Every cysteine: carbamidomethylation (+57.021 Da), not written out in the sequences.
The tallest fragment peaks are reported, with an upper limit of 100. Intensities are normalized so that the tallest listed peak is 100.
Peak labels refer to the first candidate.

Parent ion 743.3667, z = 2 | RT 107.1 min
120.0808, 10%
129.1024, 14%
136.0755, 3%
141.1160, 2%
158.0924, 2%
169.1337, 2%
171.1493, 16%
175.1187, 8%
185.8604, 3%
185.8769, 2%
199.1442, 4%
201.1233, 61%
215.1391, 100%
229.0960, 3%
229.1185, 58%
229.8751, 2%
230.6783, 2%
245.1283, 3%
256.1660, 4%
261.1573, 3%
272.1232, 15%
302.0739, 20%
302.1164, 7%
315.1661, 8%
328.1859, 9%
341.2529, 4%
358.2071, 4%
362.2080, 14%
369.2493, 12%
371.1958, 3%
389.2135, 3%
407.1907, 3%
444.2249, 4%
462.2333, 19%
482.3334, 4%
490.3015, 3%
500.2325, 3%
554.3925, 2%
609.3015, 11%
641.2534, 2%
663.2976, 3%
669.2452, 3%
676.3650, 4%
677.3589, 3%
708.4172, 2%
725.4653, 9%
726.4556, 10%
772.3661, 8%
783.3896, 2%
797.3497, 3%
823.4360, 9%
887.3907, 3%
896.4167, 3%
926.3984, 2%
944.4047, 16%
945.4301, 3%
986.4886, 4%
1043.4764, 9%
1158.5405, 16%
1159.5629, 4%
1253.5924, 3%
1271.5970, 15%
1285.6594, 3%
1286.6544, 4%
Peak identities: 215.1391 -> y2, 362.2080 -> y3, 490.3015 -> y4, 676.3650 -> y6, 823.4360 -> y7, 986.4886 -> y8, 1158.5405 -> y10, 229.1185 -> b2, 328.1859 -> b3, 500.2325 -> b5, 663.2976 -> b6, 1271.5970 -> b11, 1253.5924 -> b11-H2O, 201.1233 -> a2, 245.1283 -> internal FP, 272.1232 -> internal VGD, 315.1661 -> internal GEK, 462.2333 -> internal FGEK, 120.0808 -> imm F, 136.0755 -> imm Y
Leading candidate: DIVGDYFGEKFPV - 99%
PTMs: none
Calculated monoisotopic mass: 1484.7187 Da
Share of listed intensity explained: 61%
Bonds covered: 8 of 12
Protein's organism: Liquorilactobacillus hordei
Precursor neutral mass: 1484.719 Da
Order taken from the database: D1-I2, G4-D5, G8-E9, P12-V13

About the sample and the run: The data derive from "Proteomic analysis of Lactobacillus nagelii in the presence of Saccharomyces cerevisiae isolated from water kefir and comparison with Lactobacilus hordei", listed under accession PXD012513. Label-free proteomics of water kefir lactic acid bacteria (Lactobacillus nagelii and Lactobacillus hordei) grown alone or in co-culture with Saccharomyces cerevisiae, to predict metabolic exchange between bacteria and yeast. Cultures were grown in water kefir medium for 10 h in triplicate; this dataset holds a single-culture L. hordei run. Recorded for this sample: organism: Liquorilactobacillus hordei; strain: TMW 1.1822; material: whole culture cells; treatment: none (single culture); time: 10 hour; medium: water kefir medium. Digestion protease: trypsin. Instrument = Q Exactive HF; fragmentation = HCD.